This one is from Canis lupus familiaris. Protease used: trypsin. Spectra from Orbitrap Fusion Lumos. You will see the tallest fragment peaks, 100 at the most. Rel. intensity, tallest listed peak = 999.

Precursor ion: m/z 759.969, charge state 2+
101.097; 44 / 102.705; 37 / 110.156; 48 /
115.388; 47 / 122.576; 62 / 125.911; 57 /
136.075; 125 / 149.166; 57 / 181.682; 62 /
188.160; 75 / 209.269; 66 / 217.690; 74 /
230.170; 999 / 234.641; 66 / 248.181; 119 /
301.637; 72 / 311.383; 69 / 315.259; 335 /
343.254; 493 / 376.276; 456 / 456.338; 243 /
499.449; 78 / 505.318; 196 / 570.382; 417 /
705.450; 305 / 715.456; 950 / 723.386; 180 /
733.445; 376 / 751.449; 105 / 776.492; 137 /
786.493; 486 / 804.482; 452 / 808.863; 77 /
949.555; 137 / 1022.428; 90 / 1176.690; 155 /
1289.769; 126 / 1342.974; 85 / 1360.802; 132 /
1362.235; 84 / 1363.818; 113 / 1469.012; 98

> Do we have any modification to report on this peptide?
Yes, the peptide is modified: a TMT 6/10/11-plex tag on the N-terminus and a TMT 6/10/11-plex tag on K9.

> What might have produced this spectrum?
{"(+229.16)-LLNYAPLEK(+229.16)": "confident, 99%"}

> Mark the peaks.
136.075 → Imm-Y
230.170 → cleaved tag
315.259 → a1
343.254 → b1
376.276 → y1
456.338 → b2
505.318 → y2
570.382 → b3
705.450 → a4
715.456 → y4
733.445 → b4
751.449 → parent-17^2+
776.492 → a5
786.493 → y5
804.482 → b5
949.555 → y6
1176.690 → y8

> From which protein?
DNA-directed RNA polymerases I, II, and III subunit RPABC5 (POLR2L, A0A8C0P7V4), residues 59 to 67.